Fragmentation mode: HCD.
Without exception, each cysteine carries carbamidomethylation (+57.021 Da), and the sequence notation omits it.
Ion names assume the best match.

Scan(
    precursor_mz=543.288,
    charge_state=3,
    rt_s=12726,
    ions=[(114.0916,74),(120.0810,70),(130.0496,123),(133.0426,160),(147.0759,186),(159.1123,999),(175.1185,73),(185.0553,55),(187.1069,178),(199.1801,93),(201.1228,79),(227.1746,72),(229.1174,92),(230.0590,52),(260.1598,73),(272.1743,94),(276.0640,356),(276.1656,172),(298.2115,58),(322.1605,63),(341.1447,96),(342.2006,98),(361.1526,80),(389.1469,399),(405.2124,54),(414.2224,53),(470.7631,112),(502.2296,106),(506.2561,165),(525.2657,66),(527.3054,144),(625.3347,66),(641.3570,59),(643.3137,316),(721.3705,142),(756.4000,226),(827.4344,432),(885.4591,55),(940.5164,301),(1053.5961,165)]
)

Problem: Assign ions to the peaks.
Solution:
C(cam) immonium: 133.04
a2: 159.11
y1: 175.12
b2: 187.11
int(IL-CO): 199.18
int(DI-CO): 201.12
int(IL): 227.17
int(DI): 229.12
int(CD): 276.06
y2: 276.17
int(LLA): 298.21
y5²⁺: 322.16
int(DIL): 342.20
int(CDI): 389.15
y3: 405.21
y7²⁺: 414.22
y8²⁺: 470.76
int(CDIL): 502.23
y4: 506.26
y9²⁺: 527.31
y11²⁺: 641.36
y5: 643.31
y12²⁺: 721.37
y6: 756.40
y7: 827.43
y8: 940.52
y9: 1053.60

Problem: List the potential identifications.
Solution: SVCDILLALHTETR
Confidence: confident, 99%

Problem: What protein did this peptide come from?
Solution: Midasin (MDN1, Q9NU22), residues 2339 to 2352.